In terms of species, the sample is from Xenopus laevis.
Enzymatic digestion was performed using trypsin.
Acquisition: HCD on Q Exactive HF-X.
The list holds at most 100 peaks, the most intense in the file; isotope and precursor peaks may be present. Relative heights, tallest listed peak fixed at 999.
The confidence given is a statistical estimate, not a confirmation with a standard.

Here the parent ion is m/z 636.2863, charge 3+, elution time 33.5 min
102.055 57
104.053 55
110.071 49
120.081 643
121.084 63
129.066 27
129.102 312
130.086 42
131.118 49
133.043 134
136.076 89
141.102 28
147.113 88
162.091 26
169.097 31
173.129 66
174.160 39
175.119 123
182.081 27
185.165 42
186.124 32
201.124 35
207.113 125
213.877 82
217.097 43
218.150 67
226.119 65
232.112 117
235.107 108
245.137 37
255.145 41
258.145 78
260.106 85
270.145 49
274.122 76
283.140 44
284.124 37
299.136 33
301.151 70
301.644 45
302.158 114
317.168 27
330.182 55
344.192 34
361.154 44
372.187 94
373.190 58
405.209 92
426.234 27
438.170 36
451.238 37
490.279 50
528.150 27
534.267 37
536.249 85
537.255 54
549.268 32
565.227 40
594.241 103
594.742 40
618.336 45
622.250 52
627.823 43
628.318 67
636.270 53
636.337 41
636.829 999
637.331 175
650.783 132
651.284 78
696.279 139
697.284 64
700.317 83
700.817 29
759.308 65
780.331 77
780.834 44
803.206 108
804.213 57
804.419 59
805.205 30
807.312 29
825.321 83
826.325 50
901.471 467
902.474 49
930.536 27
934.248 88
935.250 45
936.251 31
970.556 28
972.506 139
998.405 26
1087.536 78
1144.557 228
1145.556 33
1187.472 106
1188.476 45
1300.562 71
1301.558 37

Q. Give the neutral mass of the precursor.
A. From (m/z − 1.00728) × 3 we get 1905.837 Da.

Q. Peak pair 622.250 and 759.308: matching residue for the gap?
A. The distance between the peaks is 137.058, which fits the residue mass of histidine (H), 137.059.

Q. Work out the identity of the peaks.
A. 120.08 (imm(F)), 129.10 (y1-H2O), 133.04 (imm(C(cam))), 650.78 (y11++), 207.11 (a2), 235.11 (b2), 1187.47 (y10), 594.24 (y10++), 147.11 (y1), 700.32 (y12++), 651.28 (y11++ 13C), 780.33 (y13++), 1300.56 (y11), 218.15 (y2), 759.31 (y6), 121.08 (imm(F) 13C), 373.19 (internal LC(cam)V), 102.06 (imm(E)), 330.18 (b3-H2O), 622.25 (y5), 110.07 (imm(H)), 1188.48 (y10 13C), 361.15 (internal SLC(cam)), 780.83 (y13++ 13C), 217.10 (b2-H2O), 130.09 (y1-NH3), 594.74 (y10++ 13C), 1301.56 (y11 13C), 201.12 (y2-NH3), 700.82 (y12++ 13C), 998.41 (y8-NH3)

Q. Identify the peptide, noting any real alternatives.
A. FSLC(cam)VLGDQQHC(cam)DEAK (near certain, 99%)
Probably mixed in: KGDAPWQAMLR (2+, m/z 636.83): 175.12 (y1), 186.12 (b2), 301.15 (b3), 372.19 (b4), 490.28 (y4), 618.34 (y5), 804.42 (y6), 901.47 (y7), 972.51 (y8), 1087.54 (y9), 1144.56 (y10)